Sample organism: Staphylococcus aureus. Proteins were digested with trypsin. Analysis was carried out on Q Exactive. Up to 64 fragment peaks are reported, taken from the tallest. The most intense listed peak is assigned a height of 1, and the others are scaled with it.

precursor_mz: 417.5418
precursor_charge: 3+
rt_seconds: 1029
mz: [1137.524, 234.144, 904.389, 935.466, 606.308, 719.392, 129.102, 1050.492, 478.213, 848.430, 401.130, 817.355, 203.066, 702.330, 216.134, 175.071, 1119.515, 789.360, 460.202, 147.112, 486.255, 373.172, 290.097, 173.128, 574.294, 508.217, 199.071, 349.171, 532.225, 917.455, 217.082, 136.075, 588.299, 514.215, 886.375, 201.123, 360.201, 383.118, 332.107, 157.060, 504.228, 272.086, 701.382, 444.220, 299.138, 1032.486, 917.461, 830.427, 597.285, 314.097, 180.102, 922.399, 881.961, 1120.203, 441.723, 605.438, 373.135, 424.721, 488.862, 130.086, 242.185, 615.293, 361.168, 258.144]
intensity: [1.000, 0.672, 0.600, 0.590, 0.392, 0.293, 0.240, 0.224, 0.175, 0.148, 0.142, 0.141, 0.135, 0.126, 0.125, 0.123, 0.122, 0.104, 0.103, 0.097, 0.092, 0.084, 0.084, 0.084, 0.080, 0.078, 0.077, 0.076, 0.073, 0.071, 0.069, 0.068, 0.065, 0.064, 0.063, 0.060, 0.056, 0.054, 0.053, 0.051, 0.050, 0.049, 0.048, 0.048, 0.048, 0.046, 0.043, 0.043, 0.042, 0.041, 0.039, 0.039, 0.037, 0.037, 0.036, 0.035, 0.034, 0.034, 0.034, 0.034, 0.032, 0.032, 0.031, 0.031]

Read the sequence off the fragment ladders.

Precursor m/z 417.5418, charge 3+, neutral mass 1249.604 Da.

y series, C-terminal residue first, counted from water plus a proton (19.018):
y1 147.112: +128.094 = K
y2 234.144: +87.032 = S
y3 349.171: +115.027 = D
y4 478.213: +129.042 = E
y5 606.308: +128.095 = K
y6 719.392: +113.084 = L/I
y7 848.430: +129.038 = E
y8 935.466: +87.036 = S
y9 1050.492: +115.026 = D
y10 1137.524: +87.032 = S
The gap from the last y ion to the whole peptide (MH+) is 113.09, which corresponds to L/I

We read the b series from the N-terminus, starting from a proton (1.007):
b2 201.123: +200.116 = a gap that fits L/I + S, or T + V (order open)
b ion 532.225: +331.102 = a gap, not read here

The matched peptide is ISDSEIKEDSK, calculated mass 1249.604 Da. Telling L from I takes more than these masses.

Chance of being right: 99%
Fragment ions: y10 (1137.524), y2 (234.144), y8 (935.466), y5 (606.308), y6 (719.392), y1-H2O (129.102), y9 (1050.492), y4 (478.213), y7 (848.430), internal-SD (203.066), y2-H2O (216.134), internal-SD-CO (175.071), y10-H2O (1119.515), y4-H2O (460.202), y1 (147.112), internal-IKED (486.255), internal-KED (373.172), internal-SDS (290.097), a2 (173.128), internal-SE-H2O (199.071), y3 (349.171), b5 (532.225), y8-H2O (917.455), internal-SE (217.082), y5-H2O (588.299), b5-H2O (514.215), b2 (201.123), y6++ (360.201), internal-DSE (332.107), a5 (504.228), internal-SDS-H2O (272.086), y6-H2O (701.382), y9-H2O (1032.486), y7-H2O (830.427), internal-DSE-H2O (314.097), y7++ (424.721), y1-NH3 (130.086), internal-IK (242.185), internal-KE (258.144)